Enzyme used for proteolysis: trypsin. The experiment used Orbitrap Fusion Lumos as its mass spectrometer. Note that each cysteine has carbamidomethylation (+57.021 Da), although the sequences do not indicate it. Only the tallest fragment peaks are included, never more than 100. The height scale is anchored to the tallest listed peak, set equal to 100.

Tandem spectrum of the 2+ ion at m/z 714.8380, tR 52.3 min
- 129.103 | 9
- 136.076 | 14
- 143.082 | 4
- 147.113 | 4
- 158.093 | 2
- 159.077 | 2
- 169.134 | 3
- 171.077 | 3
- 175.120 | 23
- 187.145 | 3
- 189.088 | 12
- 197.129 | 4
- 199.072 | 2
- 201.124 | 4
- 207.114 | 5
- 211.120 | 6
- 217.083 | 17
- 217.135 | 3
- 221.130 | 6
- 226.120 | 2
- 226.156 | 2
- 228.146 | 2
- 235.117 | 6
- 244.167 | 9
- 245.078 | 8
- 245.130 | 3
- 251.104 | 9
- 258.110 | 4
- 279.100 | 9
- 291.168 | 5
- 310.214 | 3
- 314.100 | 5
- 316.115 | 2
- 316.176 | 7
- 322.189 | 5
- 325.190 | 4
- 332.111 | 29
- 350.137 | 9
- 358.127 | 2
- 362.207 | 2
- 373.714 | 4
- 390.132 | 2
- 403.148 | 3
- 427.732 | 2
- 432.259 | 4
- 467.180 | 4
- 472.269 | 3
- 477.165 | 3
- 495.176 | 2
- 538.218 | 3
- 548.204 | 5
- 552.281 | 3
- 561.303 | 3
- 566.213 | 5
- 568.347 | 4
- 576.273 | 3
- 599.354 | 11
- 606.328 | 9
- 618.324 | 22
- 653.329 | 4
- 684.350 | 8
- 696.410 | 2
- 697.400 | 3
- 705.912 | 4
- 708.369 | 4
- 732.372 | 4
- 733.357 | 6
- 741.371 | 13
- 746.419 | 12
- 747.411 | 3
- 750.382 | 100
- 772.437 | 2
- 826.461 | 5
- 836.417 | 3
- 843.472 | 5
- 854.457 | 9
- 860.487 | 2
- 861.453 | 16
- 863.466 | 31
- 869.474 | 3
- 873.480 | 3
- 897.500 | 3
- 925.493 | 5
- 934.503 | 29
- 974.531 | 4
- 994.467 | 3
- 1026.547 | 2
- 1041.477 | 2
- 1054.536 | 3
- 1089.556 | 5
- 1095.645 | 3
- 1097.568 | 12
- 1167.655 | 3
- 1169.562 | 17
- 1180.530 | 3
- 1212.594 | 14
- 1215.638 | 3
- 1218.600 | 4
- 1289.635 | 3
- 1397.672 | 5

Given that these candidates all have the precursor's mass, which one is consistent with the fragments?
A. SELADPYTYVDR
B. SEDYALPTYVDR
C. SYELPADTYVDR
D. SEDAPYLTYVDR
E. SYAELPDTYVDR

B, i.e. SEDYALPTYVDR.

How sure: very high
Interpreted peaks: 136.076 Imm-Y, 158.093 y1-17, 175.120 y1, 189.088 a2, 199.072 b2-18, 217.083 b2, 245.078 internal ED, 251.104 internal DY-28, 279.100 internal DY, 314.100 b3-18, 332.111 b3, 350.137 internal DYA, 467.180 a4, 477.165 b4-18, 495.176 b4, 538.218 a5, 548.204 b5-18, 552.281 y4, 566.213 b5, 576.273 internal PTYVD, 653.329 y5, 732.372 y6-18, 733.357 y6-17, 750.382 y6, 863.466 y7, 934.503 y8, 1097.568 y9, 1212.594 y10
Likely co-fragmented peptide: ARPFPDGLAEDIDKGEVSAR, charge 3, m/z 715.03; its peaks: 228.146 b2, 432.259 y4, 472.269 b4, 561.303 y5, 618.324 y6, 684.350 b6, 741.371 b7, 746.419 y7, 854.457 b8, 861.453 y8, 925.493 b9, 974.531 y9, 1054.536 b10, 1089.556 y10, 1169.562 b11, 1218.600 y11, 1289.635 y12, 1397.672 b13